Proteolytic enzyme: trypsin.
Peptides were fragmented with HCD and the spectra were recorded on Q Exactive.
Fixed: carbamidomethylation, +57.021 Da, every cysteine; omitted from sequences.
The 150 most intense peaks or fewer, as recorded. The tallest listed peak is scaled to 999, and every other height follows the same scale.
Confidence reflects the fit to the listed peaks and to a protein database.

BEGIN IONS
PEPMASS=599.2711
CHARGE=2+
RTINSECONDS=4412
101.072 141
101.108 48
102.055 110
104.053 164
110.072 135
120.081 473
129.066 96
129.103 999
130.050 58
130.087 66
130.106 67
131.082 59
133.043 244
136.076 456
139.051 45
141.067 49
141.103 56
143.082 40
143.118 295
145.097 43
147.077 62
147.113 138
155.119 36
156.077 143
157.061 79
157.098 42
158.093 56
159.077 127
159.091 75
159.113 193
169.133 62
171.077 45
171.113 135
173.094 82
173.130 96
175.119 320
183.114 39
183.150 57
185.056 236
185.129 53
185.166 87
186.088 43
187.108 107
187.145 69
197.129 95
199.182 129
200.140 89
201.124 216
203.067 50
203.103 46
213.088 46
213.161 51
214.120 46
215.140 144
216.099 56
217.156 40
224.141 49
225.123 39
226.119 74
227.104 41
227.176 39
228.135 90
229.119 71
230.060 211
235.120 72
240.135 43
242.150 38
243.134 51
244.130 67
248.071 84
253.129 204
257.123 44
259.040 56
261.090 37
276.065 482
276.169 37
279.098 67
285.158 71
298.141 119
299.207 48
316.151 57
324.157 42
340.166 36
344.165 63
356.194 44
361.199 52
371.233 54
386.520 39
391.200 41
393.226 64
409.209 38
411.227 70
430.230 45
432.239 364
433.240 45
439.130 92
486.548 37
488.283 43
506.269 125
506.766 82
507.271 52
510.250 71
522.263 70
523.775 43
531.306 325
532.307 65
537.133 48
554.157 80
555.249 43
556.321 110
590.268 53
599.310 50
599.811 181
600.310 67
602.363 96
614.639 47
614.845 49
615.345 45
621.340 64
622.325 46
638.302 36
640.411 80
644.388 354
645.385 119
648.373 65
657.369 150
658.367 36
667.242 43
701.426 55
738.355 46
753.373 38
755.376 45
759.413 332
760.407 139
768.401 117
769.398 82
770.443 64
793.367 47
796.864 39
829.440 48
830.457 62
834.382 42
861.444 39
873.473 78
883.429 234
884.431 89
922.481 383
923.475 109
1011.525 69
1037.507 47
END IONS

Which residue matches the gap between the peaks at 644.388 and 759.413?
The gap is 115.025, which matches aspartate (D), residue mass 115.027.

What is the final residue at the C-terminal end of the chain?
Arginine [R].

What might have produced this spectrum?
* CDYDLVAWR: near certain, 99%

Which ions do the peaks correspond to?
276.07 → b_2
136.08 → Y immonium
922.48 → y_7
432.24 → y_3
644.39 → y_5
759.41 → y_6
531.31 → y_4
175.12 → y_1
133.04 → a_1
439.13 → b_3
248.07 → a_2
554.16 → b_4
159.09 → W immonium
510.25 → y_8-H2O++
532.31 → y_4 iso1
158.09 → y_1-NH3
590.27 → precursor-H2O++
361.20 → y_2
1037.51 → y_8
433.24 → y_3 iso1
667.24 → b_5

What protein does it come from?
non-specific serine/threonine protein kinase (AXG93_3873s1330, A0A176VKU9), residues 418 to 426.

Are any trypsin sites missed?
The peptide contains none.